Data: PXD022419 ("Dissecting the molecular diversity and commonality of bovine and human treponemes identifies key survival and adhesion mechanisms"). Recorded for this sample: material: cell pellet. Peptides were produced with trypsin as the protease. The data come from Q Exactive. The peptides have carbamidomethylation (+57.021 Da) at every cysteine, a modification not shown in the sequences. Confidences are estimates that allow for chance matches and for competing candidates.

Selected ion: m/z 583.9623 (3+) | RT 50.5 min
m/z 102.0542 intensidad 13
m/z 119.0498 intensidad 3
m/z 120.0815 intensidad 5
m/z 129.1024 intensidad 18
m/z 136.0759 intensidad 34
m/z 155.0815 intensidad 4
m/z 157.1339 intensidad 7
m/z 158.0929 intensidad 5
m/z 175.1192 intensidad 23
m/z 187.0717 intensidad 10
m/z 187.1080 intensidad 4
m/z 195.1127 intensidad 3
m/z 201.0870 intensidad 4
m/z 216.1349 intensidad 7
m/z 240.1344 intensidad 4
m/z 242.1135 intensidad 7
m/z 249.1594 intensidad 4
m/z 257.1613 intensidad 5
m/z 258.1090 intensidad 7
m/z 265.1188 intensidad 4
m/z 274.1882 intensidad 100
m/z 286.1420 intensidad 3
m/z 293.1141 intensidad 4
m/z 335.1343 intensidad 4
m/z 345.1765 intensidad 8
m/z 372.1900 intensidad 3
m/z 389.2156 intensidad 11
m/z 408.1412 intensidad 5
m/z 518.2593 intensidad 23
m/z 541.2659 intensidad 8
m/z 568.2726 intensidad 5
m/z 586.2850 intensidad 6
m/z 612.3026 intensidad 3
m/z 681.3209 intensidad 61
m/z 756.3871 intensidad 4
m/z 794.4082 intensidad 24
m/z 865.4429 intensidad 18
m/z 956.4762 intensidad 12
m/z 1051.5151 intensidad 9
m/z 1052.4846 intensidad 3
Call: SKEPGSLGEALYEDVR
Confidence: 0.99
PTMs: none; Calculated monoisotopic mass: 1748.8581 Da; Cleavages seen: 12 of 15; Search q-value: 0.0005; Order not shown by the fragments: S1-K2, P4-S6
Interpreted peaks:
imm. E	102.0542
imm. Y	136.0759
internal PG	155.0815
y1-NH3	158.0929
y1	175.1192
internal GE	187.0717
y3^2+	195.1127
internal EA	201.0870
b2	216.1349
internal PGS	242.1135
y2-NH3	257.1613
internal GEA	258.1090
internal YE-CO	265.1188
y2	274.1882
internal YE	293.1141
b3	345.1765
y3-NH3	372.1900
y3	389.2156
internal YED	408.1412
y4	518.2593
internal PGSLGE	541.2659
b6-H2O	568.2726
b6	586.2850
y5	681.3209
b8	756.3871
y6	794.4082
y7	865.4429
b10	956.4762
y9	1051.5151